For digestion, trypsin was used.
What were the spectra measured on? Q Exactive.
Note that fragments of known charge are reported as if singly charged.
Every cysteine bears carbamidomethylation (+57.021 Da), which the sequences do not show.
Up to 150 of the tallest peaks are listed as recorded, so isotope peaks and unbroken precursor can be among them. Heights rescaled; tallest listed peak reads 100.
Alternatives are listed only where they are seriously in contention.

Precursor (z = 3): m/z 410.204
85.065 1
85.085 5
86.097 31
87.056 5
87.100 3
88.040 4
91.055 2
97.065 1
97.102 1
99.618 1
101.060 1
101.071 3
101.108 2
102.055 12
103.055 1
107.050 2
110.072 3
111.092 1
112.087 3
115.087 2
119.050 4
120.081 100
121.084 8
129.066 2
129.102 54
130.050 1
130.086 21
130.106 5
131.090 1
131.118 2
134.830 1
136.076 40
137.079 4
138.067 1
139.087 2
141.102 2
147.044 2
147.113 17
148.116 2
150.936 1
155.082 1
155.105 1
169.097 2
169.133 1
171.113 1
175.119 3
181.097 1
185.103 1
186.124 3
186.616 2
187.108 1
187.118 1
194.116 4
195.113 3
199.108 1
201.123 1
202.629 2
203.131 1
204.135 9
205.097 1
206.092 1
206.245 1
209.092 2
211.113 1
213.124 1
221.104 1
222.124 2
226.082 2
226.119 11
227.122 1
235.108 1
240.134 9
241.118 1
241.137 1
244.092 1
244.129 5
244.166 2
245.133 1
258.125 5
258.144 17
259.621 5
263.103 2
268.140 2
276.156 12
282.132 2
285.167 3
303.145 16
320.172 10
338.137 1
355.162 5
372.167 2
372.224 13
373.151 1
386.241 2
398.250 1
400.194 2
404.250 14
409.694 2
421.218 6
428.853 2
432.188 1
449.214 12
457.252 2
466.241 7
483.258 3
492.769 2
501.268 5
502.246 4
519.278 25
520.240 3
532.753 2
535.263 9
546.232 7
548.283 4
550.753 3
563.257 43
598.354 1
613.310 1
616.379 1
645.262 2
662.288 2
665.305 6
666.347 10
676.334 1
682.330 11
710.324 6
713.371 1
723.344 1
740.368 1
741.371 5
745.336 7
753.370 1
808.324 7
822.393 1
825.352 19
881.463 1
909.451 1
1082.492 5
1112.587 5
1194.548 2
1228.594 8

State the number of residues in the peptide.
9 residues.

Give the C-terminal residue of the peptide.
The residue is lysine (K).

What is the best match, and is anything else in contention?
  YRENFDKEK (0.99)

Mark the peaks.
147.113	y1 +K
276.156	y2 +E
404.250	y3 +K
202.629	y3++
519.278	y4 +D
666.347	y5 +F
320.172	b2 +YR
449.214	b3 +E
563.257	b4 +N
282.132	b4++
710.324	b5 +F
825.352	b6 +D
1082.492	b8 +KE
129.102	y1-H2O
130.086	y1-NH3
258.144	y2-H2O
386.241	y3-H2O
194.116	y3-NH3++
501.268	y4-H2O
502.246	y4-NH3
303.145	b2-NH3
432.188	b3-NH3
546.232	b4-NH3
808.324	b6-NH3
421.218	a3
535.263	a4
682.330	a5
1228.594	p
226.082	internal EN-H2O
235.108	internal FD-CO
244.092	internal EN
244.129	internal DK
263.103	internal FD
400.194	internal REN
520.240	internal FDKE
87.056	immonium N
88.040	immonium D
101.108	immonium K
102.055	immonium E
112.087	immonium R-NH3
120.081	immonium F
136.076	immonium Y
121.084	immonium F isotope
130.106	y1-H2O isotope
131.090	y1-NH3 isotope
137.079	immonium Y isotope
148.116	y1 isotope
203.131	y3++ isotope
245.133	internal DK isotope